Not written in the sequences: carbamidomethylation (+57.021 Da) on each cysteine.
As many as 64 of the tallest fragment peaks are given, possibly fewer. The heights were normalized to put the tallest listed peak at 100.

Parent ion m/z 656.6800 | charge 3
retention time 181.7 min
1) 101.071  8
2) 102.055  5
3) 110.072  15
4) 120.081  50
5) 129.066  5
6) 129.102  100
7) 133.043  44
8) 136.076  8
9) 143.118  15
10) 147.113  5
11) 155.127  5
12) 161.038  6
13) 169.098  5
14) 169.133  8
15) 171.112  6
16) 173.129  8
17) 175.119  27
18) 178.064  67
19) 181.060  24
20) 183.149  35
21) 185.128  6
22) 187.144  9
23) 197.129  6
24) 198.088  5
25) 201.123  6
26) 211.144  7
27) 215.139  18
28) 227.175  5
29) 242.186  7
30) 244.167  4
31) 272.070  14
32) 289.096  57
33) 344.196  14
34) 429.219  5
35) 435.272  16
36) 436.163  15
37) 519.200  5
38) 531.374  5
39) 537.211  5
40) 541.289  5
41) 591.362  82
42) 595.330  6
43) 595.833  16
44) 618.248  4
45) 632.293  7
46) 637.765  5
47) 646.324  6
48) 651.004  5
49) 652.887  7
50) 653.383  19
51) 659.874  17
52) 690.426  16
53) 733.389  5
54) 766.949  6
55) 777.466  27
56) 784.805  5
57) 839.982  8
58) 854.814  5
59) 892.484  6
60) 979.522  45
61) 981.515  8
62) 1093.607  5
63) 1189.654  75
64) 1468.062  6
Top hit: CQFTLKPISDSVGVFLR with an M+1 precursor
Assignment confidence: probable, 90%
Could also be: none in contention
Chemical formula: C89H143N23O25S; Monoisotopic mass: 1966.0346 Da; Matched intensity: 60%; From protein: Calcium uniporter protein, mitochondrial (MCU, Q8NE86); Precursor neutral mass: 1967.018 Da (M+1 peak)
Ions assigned: 101.071 [Imm-Q] | 120.081 [Imm-F] | 133.043 [a1] | 173.129 [internal-IS-CO] | 175.119 [y1] | 183.149 [internal-PI-CO] | 187.144 [internal-TL-CO] | 197.129 [internal-TL-H2O] | 201.123 [internal-IS] | 211.144 [internal-PI] | 215.139 [internal-TL] | 242.186 [internal-LK] | 272.070 [b2-NH3] | 289.096 [b2] | 429.219 [b7-H2O²⁺] | 435.272 [y3] | 436.163 [b3] | 519.200 [b4-H2O] | 537.211 [b4] | 591.362 [y5] | 595.330 [y11²⁺] | 595.833 [y11²⁺ 13C] | 632.293 [b5-H2O] | 690.426 [y6] | 777.466 [y7] | 839.982 [y15²⁺] | 892.484 [y8] | 979.522 [y9] | 1189.654 [y11]

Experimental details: The sample was prepared from Homo sapiens. The sample: material: formalin-fixed paraffin-embedded tumor tissue; clinical group: diffuse large B-cell lymphoma; mixed: patient tumor and super-SILAC cell line standard; extract: tryptic peptides, strong anion exchange fractionation. Proteolytic enzyme: trypsin. Fragmentation: HCD.